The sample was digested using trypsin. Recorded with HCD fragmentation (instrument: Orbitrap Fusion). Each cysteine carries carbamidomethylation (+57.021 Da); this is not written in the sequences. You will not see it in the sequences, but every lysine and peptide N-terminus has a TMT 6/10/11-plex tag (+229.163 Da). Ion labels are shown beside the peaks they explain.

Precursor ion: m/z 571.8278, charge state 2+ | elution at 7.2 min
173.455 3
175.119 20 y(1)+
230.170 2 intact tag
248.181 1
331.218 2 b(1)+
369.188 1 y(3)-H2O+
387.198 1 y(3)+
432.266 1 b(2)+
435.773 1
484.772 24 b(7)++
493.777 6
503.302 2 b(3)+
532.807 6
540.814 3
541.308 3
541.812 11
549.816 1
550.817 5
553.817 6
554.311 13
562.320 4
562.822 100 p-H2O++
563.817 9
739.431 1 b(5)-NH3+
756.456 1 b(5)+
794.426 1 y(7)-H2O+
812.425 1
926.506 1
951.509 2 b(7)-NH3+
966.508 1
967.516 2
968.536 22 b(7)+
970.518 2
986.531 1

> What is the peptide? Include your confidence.
TTAPRPDR (95%)

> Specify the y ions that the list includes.
y1 and y3.

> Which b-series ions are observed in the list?
b1, b2, b3, b5 and b7.

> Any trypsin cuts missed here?
No, none.

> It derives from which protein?
Leucine-rich repeat-containing protein 37A (LRRC37A, A6NMS7), residues 772 to 779; it is shared, with other genes numbering 2.